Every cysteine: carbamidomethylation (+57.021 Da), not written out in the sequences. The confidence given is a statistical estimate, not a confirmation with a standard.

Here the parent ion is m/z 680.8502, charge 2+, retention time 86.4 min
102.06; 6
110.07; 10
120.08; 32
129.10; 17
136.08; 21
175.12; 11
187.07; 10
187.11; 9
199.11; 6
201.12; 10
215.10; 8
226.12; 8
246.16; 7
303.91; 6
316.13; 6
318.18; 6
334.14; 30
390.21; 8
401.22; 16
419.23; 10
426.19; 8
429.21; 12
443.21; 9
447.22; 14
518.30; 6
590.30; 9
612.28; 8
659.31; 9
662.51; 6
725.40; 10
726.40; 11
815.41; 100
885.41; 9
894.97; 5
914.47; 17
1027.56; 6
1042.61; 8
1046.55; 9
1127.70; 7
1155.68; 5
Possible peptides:
* EGFLVPQAEWGK (confidence 99%)
Formula: C64H93N15O18 | Matched intensity: 61% | Cleavages seen: 6 of 11 | Taxon: Mus musculus | Order not shown by the fragments: E1-G2, P6-Q7, A8-E9, W10-K12
Peak labels:
- 102.06: a1
- 120.08: imm. F
- 129.10: y1-H2O
- 187.07: b2
- 187.11: y2-NH3
- 226.12: int PQ
- 316.13: b3-H2O
- 318.18: int GFL
- 334.14: b3
- 390.21: y3
- 419.23: a4
- 429.21: b4-H2O
- 447.22: b4
- 590.30: y5
- 612.28: int PQAEW
- 815.41: y7
- 914.47: y8
- 1027.56: y9

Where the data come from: This one is from Mus musculus. Sample details: genotype: wild type; health: healthy. Protease for the digest: trypsin. Acquired on Q Exactive HF-X with HCD.